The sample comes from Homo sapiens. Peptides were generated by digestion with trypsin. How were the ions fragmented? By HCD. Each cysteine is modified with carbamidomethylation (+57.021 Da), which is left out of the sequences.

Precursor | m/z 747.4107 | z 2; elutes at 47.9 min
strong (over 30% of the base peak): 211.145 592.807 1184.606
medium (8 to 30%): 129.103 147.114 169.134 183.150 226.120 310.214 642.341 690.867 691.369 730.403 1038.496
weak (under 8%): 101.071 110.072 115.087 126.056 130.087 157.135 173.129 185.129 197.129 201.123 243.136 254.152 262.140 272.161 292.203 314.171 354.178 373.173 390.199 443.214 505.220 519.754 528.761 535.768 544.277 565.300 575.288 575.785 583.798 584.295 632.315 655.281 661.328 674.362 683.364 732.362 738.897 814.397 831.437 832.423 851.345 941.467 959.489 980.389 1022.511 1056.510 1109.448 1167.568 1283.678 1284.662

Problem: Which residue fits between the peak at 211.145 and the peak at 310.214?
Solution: A difference of 99.069 is observed; it matches valine (V), residue mass 99.068.

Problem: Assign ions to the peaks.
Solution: 147.114 (y1 +K); 262.140 (y2 +D); 390.199 (y3 +Q); 505.220 (y4 +D); 661.328 (y5 +R); 732.362 (y6 +A); 831.437 (y7 +V); 959.489 (y8 +Q); 544.277 (y9(2+) +Q); 1184.606 (y10 +P); 592.807 (y10(2+)); 1283.678 (y11 +V); 642.341 (y11(2+)); 690.867 (y12(2+) +P); 211.145 (b2 +IP); 310.214 (b3 +V); 674.362 (b12(2+)); 129.103 (y1-18); 130.087 (y1-17); 373.173 (y3-17); 814.397 (y7-17); 535.768 (y9-17(2+)); 1167.568 (y10-17); 583.798 (y10-18(2+)); 584.295 (y10-17(2+)); 292.203 (b3-18); 183.150 (a2); 738.897 (precursor-17(2+)); 169.134 (PV-28 internal); 197.129 (PV internal); 226.120 (PQ internal); 354.178 (PQQ internal); 101.071 (Q immonium); 691.369 (y12(2+) M+1)

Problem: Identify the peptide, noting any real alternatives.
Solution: IPVPQQVARDQDK
Estimated probability: 99%
Other contenders: none

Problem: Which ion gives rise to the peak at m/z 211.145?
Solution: The ion b2 gives the peak at m/z 211.145; it corresponds to the first 2 residues (IP), charge 1+.